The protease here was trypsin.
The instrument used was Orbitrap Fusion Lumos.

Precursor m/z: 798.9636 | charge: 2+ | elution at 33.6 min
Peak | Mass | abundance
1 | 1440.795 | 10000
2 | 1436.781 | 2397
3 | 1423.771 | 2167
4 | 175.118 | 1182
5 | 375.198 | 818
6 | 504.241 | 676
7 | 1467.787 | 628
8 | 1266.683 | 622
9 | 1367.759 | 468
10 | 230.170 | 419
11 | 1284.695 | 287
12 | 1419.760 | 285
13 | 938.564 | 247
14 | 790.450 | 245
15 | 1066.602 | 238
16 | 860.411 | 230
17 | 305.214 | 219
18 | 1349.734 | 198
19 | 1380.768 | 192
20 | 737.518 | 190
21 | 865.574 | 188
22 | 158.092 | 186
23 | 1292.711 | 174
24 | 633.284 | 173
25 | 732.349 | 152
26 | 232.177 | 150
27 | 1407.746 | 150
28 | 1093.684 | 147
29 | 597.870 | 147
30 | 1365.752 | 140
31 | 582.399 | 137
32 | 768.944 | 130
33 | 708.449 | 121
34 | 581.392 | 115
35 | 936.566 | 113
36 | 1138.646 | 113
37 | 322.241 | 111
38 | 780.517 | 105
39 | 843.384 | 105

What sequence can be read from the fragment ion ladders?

The neutral mass of the precursor (m/z 798.9636, 2+) is 1595.913 Da.

Stepping through the y ions from the C-terminus, beginning from water plus a proton (19.018):
y1 175.118: +156.100 = R
y3 375.198: +200.080 = possibly A + E (order not shown)
y4 504.241: +129.043 = E
y5 633.284: +129.043 = E
y6 732.349: +99.065 = V
y7 860.411: +128.062 = Q
From the end of the y ladder to the whole peptide (MH+): 736.51 = K(+304.21) with the terminal +304.21

b series, N-terminal residue first, counted from a proton (1.007):
b1 737.518: +736.511 = K(+304.21) with the terminal +304.21
b2 865.574: +128.056 = Q
b4 1093.684: +228.110 = possibly D + L/I, or E + V, or M + P (order not shown)

The steps fix (tmtpro)-K(tmtpro)QVEE(200.080 Da)R, where a mass stands for residues that they leave open.

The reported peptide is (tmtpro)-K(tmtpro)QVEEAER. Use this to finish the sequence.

AE accounts for the 200.080 gap (calc. 200.080).
Whole peptide: calculated 1595.913 Da, measured 1595.913.

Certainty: confident
Peak annotations: 175.118 is y(1); 375.198 is y(3); 504.241 is y(4); 790.450 is precursor-NH3(2+); 860.411 is y(7); 305.214 is cleaved tag; 737.518 is b(1); 865.574 is b(2); 158.092 is y(1)-NH3; 633.284 is y(5); 732.349 is y(6); 1093.684 is b(4); 843.384 is y(7)-NH3